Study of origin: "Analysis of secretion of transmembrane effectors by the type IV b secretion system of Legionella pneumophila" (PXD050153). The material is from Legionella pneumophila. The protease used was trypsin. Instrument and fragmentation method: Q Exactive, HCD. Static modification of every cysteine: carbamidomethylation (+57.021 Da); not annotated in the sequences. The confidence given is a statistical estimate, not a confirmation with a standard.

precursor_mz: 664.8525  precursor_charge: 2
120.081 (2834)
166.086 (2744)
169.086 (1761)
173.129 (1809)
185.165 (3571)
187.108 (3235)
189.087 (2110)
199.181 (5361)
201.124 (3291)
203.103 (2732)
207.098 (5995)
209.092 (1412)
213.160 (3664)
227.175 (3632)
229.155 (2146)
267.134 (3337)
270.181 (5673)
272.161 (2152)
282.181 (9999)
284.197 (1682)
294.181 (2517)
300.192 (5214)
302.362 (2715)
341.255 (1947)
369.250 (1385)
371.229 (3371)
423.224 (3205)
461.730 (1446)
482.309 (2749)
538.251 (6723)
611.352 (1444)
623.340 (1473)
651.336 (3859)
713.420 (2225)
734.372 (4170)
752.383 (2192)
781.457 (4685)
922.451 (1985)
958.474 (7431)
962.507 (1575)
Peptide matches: {"VSIAPPVEDITTS": "90%"}
Theoretical neutral mass: 1327.6871 Da | Precursor error: +2.5 ppm | Share of listed intensity explained: 42% | Observed mass: 1327.690 Da | Stretches of unproven order: V1-S2, P5-T11, T12-S13
Marked peaks:
187.108 b2
189.087 y2-H2O
207.098 y2
272.161 internal SIA
282.181 b3-H2O
294.181 internal PPV
300.192 b3
371.229 b4
423.224 internal PPVE
538.251 internal PPVED
651.336 internal PPVEDI
958.474 y9